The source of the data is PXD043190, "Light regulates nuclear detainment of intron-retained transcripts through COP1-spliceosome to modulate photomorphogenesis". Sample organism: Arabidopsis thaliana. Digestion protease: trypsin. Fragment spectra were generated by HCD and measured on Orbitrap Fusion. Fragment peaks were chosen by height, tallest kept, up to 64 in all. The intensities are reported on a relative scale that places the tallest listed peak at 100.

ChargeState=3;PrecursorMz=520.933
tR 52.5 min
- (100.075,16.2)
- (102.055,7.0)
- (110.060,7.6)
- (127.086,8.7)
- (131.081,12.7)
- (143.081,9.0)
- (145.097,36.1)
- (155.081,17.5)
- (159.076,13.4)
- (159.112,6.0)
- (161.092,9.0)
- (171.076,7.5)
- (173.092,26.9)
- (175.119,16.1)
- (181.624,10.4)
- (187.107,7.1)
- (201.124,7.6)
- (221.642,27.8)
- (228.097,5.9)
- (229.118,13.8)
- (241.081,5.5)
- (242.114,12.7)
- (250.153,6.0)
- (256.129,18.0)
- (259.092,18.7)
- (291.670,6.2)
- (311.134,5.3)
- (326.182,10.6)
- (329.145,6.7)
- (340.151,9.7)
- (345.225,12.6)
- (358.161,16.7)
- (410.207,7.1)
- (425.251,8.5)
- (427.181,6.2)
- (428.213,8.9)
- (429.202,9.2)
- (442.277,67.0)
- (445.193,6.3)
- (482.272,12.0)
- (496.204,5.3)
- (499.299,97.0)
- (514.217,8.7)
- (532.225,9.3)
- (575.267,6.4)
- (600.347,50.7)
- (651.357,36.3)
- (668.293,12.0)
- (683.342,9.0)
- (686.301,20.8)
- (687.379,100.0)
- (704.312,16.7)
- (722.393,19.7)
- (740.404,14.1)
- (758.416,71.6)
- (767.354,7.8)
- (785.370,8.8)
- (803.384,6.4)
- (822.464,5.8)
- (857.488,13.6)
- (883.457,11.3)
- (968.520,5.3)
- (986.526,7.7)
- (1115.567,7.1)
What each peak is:
- y1+, 175.119
- y3+, 345.225
- y4+, 442.277
- y4++, 221.642
- y5+, 499.299
- y5++, 250.153
- y6+, 600.347
- y7+, 687.379
- y8+, 758.416
- y9+, 857.488
- y10+, 986.526
- y11+, 1115.567
- b2+, 173.092
- b6+, 575.267
- b7+, 704.312
- b8+, 803.384
- y4-NH3+, 425.251
- y5-NH3+, 482.272
- y6-H2O++, 291.670
- y8-H2O+, 740.404
- y10-H2O+, 968.520
- b2-H2O+, 155.081
- b3-H2O+, 242.114
- b4-H2O+, 329.145
- b5-H2O+, 428.213
- b7-H2O+, 686.301
- b8-H2O+, 785.370
- a2+, 145.097
- internal AS-CO, 131.081
- internal AS, 159.076
- internal SV-CO, 159.112
- internal SV, 187.107
- internal VE-CO, 201.124
- internal VE, 229.118
- internal EE-H2O, 241.081
- internal TGP, 256.129
- internal EE, 259.092
- internal VEE-H2O, 340.151
- internal VEE, 358.161
- internal SVEE, 445.193
- imm. E, 102.055
Peptide call: ATSSVEEVASTGPGIR (prob. 0.99)
Calculated mass: 1559.7791 Da
Share of listed intensity explained: 78%
Bonds covered: 11 of 15
Measured neutral mass: 1559.777 Da